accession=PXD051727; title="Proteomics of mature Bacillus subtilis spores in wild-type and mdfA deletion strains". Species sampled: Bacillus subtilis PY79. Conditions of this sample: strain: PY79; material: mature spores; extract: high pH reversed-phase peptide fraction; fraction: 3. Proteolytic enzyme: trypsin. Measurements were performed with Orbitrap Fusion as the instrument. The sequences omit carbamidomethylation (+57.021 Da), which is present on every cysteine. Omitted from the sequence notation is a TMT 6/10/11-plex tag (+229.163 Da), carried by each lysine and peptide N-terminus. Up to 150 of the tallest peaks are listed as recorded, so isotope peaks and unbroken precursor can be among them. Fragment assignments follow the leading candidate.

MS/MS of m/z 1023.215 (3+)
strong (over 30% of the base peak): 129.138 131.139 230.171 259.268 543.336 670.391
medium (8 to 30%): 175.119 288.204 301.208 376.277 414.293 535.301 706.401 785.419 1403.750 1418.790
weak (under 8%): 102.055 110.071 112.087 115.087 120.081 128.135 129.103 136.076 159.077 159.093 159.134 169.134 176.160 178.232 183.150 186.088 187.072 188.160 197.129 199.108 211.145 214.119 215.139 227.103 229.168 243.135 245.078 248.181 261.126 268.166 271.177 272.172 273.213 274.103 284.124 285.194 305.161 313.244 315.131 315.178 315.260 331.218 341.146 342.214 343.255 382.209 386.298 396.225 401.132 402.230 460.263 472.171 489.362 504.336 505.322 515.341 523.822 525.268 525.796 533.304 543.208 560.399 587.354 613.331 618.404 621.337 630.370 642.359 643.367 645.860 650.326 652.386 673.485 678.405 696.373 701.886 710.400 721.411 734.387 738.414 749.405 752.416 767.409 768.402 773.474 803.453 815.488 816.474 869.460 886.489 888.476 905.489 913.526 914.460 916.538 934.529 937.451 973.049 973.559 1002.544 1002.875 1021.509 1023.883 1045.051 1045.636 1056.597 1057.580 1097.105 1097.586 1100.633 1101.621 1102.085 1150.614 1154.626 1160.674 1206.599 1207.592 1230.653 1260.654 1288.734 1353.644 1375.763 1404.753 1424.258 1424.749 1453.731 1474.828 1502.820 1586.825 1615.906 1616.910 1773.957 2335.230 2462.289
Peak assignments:
102.06: imm E
112.09: imm R-NH3
120.08: imm F
128.14: reporter
129.14: reporter
131.14: reporter
136.08: imm Y
175.12: y1
230.17: tag ion
268.17: internal PLG
271.18: y2-NH3
273.21: a1
288.20: y2
301.21: b1
315.13: internal GQE
386.30: a2
396.23: internal PLGQ
414.29: b2
515.34: a3
525.27: internal PLGQE
543.34: b3
587.35: y5
670.39: y6-CH4SO
678.41: a4
706.40: b4
734.39: y6
749.41: internal DKFE
803.45: b5
916.54: b6
973.56: b7
1101.62: b8
1102.09: b15-NH3^2+
1230.65: b9
1260.65: b18-H2O^2+
1586.83: b12
Candidate sequences: {"ALEYPLGQELQDKFENM(+15.99)GIEIR": "99%"}
Chemical formula: C131[13C]8H221N31[15N]2O42S; Intensity explained: 47%; Protein match: Spore photoproduct lyase (splB, P37956); Protein positions: 16-37; Observed mass: 3066.623 Da; Order not shown by the fragments: L10-D12, K13-N16, G18-E20